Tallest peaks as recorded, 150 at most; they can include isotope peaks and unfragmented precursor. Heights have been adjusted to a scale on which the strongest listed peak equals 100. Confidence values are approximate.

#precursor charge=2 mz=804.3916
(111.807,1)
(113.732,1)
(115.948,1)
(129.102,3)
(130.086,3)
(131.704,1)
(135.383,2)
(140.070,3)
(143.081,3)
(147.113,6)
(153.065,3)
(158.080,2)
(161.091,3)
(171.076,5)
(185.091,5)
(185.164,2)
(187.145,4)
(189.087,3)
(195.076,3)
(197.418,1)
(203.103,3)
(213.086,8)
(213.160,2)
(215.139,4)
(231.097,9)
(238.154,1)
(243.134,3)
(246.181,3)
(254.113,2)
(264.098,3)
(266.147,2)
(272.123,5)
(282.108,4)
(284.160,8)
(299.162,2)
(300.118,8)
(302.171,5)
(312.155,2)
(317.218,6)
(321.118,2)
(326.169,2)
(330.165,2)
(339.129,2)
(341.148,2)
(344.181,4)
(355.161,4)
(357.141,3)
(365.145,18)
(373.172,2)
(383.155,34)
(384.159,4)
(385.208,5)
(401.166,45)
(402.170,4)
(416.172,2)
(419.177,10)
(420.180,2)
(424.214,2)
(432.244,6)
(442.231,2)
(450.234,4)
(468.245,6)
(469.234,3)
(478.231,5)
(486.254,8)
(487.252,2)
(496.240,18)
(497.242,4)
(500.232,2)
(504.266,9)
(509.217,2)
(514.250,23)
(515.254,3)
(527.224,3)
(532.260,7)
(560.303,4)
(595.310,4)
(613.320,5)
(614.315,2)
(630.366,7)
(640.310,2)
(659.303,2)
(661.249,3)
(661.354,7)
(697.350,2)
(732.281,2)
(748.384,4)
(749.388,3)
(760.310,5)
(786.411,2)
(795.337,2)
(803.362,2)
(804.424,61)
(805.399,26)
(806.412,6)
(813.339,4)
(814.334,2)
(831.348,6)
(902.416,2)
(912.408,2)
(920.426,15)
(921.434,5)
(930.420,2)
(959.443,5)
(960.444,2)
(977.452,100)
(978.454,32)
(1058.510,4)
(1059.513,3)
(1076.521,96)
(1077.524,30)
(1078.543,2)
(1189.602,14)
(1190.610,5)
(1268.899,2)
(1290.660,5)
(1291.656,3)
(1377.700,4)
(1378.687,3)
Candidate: ETSTIVGDGSTQDAVK
Estimated probability: 0.99
Modifications: none
Calculated mass: 1606.7686 Da
Intensity explained: 63%
Bond coverage: 13 of 15
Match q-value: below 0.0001
Order not fixed by the main ion series: E1-T2, D8-G9
Labelled peaks: y1 at 147.113, y2 at 246.181, y3 at 317.218, y4 at 432.244, y5 at 560.303, y6 at 661.354, y7 at 748.384, y9 at 920.426, y10 at 977.452, y11 at 1076.521, y12 at 1189.602, y12++ at 595.310, y13 at 1290.660, y14 at 1377.700, b2 at 231.097, b4 at 419.177, b5 at 532.260, y1-H2O at 129.102, y1-NH3 at 130.086, y9-H2O at 902.416, y10-H2O at 959.443, y11-H2O at 1058.510, b2-H2O at 213.086, b3-H2O at 300.118, b4-H2O at 401.166, b5-H2O at 514.250, b6-H2O at 613.320, a2 at 203.103, a5 at 504.266, internal-TS-CO at 161.091, internal-TS-H2O at 171.076, internal-IV-CO at 185.164, internal-TI-CO at 187.145, internal-TS at 189.087, internal-IV at 213.160, internal-TI at 215.139, internal-VGD at 272.123, internal-STI-H2O at 284.160, internal-STI at 302.171, internal-IVGD at 385.208, b4-H2O isotope at 402.170, b4 isotope at 420.180, b5-H2O isotope at 515.254, y7 isotope at 749.388, y9 isotope at 921.434, y10-H2O isotope at 960.444, y10 isotope at 978.454, y11-H2O isotope at 1059.513, y11 isotope at 1077.524, y12 isotope at 1190.610, y13 isotope at 1291.656

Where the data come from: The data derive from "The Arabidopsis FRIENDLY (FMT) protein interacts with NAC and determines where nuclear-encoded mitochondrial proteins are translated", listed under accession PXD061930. Sample: Arabidopsis thaliana. The digesting enzyme was trypsin. Instrument: Q Exactive Plus.